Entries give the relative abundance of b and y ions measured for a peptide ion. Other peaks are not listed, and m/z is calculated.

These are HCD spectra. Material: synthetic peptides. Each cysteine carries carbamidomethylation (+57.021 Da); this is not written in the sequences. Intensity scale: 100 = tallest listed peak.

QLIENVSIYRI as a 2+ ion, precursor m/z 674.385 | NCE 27
242.150,38 (b2)
288.203,9 (y2)
355.234,20 (b3)
451.266,28 (y3)
553.814,6 (y9++)
564.350,16 (y4)
598.320,4 (b5)
608.838,11 (b10++)
651.382,100 (y5)
697.388,4 (b6)
750.451,31 (y6)
864.494,55 (y7)
993.536,79 (y8)
1106.620,81 (y9)
1219.704,7 (y10)

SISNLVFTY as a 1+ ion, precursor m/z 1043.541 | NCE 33
182.081,3 (y1)
201.123,39 (b2)
283.129,16 (y2)
288.155,10 (b3)
402.198,42 (b4)
430.197,4 (y3)
515.282,100 (b5)
614.351,12 (b6)
761.419,3 (b7)
862.467,1 (b8)

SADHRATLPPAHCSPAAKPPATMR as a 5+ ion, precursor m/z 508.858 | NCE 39
159.076,14 (b2)
175.119,28 (y1)
288.152,20 (y5++)
306.159,6 (y2)
319.654,4 (b6++)
336.679,34 (y6++)
370.178,10 (b7++)
407.207,8 (y3)
426.720,13 (b8++)
472.226,3 (b13+++)
475.246,13 (b9++)
478.244,15 (y4)
501.237,6 (b14+++)
520.289,6 (y10++)
523.773,7 (b10++)
531.266,3 (y15+++)
559.291,10 (b11++)
575.297,100 (y5)
627.821,5 (b12++)
672.350,69 (y6)
707.836,4 (b13++)
712.350,4 (y13++)
739.348,6 (b7)
751.352,4 (b14++)
800.445,5 (y7)
835.397,5 (b16++)
852.432,23 (b8)
949.485,3 (b9)
1039.572,2 (y10)
1117.575,9 (b11)

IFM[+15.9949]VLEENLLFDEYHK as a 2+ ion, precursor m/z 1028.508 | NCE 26
147.113,3 (y1)
261.160,15 (b2)
284.172,18 (y2)
408.195,100 (b3)
447.235,23 (y3)
507.264,67 (b4)
576.278,28 (y4)
620.348,35 (b5)
691.305,40 (y5)
749.390,22 (b6)
775.380,4 (y12++)
838.373,69 (y6)
878.433,20 (b7)
898.432,38 (y14++)
951.457,56 (y7)
971.966,28 (y15++)
992.476,14 (b8)
1064.541,22 (y8)
1105.560,36 (b9)
1178.584,49 (y9)
1218.644,7 (b10)
1307.627,53 (y10)
1365.712,4 (b11)
1436.669,63 (y11)
1549.753,38 (y12)
1648.822,14 (y13)

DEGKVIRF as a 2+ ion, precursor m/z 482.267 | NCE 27
166.086,2 (y1)
245.077,27 (b2)
302.098,5 (b3)
322.187,12 (y2)
331.721,9 (y5++)
360.232,96 (y6++)
399.727,22 (b7++)
424.753,61 (y7++)
430.193,6 (b4)
435.271,40 (y3)
529.262,12 (b5)
534.340,100 (y4)
642.346,4 (b6)
662.435,13 (y5)
719.456,64 (y6)
848.499,1 (y7)

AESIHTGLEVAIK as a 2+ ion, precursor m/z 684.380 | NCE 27
147.113,49 (y1)
201.087,25 (b2)
260.197,33 (y2)
288.119,43 (b3)
331.234,26 (y3)
401.203,8 (b4)
430.302,21 (y4)
469.733,7 (b9++)
484.282,97 (y9++)
519.267,19 (b10++)
538.262,48 (b5)
540.824,22 (y10++)
554.785,18 (b11++)
559.345,7 (y5)
584.340,90 (y11++)
611.327,5 (b12++)
639.310,31 (b6)
648.862,13 (y12++)
672.429,5 (y6)
696.331,8 (b7)
729.451,53 (y7)
809.415,8 (b8)
830.498,84 (y8)
938.458,34 (b9)
967.557,100 (y9)
1037.526,27 (b10)
1080.641,7 (y10)
1108.563,68 (b11)
1167.673,14 (y11)
1221.647,34 (b12)

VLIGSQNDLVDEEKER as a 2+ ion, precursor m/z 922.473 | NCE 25
175.119,23 (y1)
213.160,28 (b2)
304.162,9 (y2)
326.244,5 (b3)
432.257,12 (y3)
470.297,5 (b5)
561.299,8 (y4)
690.342,19 (y5)
731.344,16 (y12++)
759.855,50 (y13++)
805.369,28 (y6)
816.397,100 (y14++)
827.426,10 (b8)
872.939,10 (y15++)
904.437,14 (y7)
940.510,6 (b9)
1017.521,17 (y8)
1132.548,6 (y9)
1154.605,6 (b11)
1246.591,54 (y10)
1283.648,4 (b12)
1374.650,9 (y11)
1461.682,12 (y12)
1518.703,22 (y13)
1631.787,8 (y14)
1669.828,6 (b15)

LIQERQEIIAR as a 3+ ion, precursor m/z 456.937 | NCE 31
175.119,5 (y1)
227.175,4 (b2)
246.156,2 (y2)
301.187,1 (y5++)
359.240,4 (y3)
443.267,5 (y7++)
449.243,2 (b7++)
472.324,3 (y4)
507.788,11 (y8++)
571.817,100 (y9++)
601.367,1 (y5)
628.359,28 (y10++)
729.425,2 (y6)
897.479,2 (b7)

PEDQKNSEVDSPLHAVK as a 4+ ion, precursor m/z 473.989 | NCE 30
147.113,100 (y1)
159.113,14 (y3++)
227.103,47 (b2)
227.642,38 (y4++)
246.181,23 (y2)
317.218,47 (y3)
332.711,67 (y6++)
342.130,74 (b3)
356.667,23 (b6++)
376.227,74 (y7++)
433.740,24 (y8++)
454.277,82 (y4)
483.274,40 (y9++)
526.246,28 (b14+++)
556.285,24 (y15+++)
567.361,35 (y5)
571.752,57 (b10++)
591.312,39 (y11++)
599.299,23 (y16+++)
615.268,45 (b11++)
664.414,70 (y6)
720.336,27 (b13++)
751.446,43 (y7)
866.473,63 (y8)
965.541,18 (y9)

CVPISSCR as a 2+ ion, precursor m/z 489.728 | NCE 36
175.119,42 (y1)
260.106,9 (b2)
360.179,5 (y6++)
509.214,34 (y4)
622.298,20 (y5)
719.350,100 (y6)

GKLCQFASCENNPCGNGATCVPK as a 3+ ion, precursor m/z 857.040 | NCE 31
147.113,9 (y1)
186.124,12 (b2)
244.166,94 (y2)
299.208,5 (b3)
343.234,8 (y3)
459.238,8 (b4)
503.265,8 (y4)
526.736,2 (b9++)
532.237,6 (y10++)
580.763,100 (y11++)
587.297,8 (b5)
604.312,16 (y5)
637.784,5 (y12++)
648.279,4 (b11++)
675.349,6 (y6)
705.300,7 (b12++)
732.371,20 (y7)
734.365,13 (b6)
805.403,22 (b7)
846.414,15 (y8)
892.435,12 (b8)
903.435,48 (y9)
918.377,8 (y17++)
1052.465,9 (b9)
1063.466,25 (y10)
1160.519,76 (y11)
1181.508,11 (b10)
1274.562,4 (y12)
1295.551,13 (b11)
1409.594,23 (b12)

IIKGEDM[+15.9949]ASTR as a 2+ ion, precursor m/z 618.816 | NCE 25
227.175,10 (b2)
355.270,4 (b3)
412.292,2 (b4)
505.732,100 (y9++)
541.334,2 (b5)
562.274,16 (y10++)
581.271,14 (y5)
656.361,11 (b6)
696.298,4 (y6)
825.341,4 (y7)
882.362,38 (y8)
1010.457,27 (y9)

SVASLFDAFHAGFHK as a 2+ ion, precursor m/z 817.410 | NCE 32
147.113,46 (y1)
187.108,90 (b2)
258.145,47 (b3)
345.177,25 (b4)
488.262,24 (y4)
559.299,31 (y5)
645.325,27 (y11++)
688.841,29 (y12++)
696.358,41 (y6)
724.359,38 (y13++)
843.426,28 (y7)
914.463,43 (y8)
1029.490,56 (y9)
1176.558,100 (y10)
1289.643,39 (y11)
1376.675,27 (y12)
1447.712,21 (y13)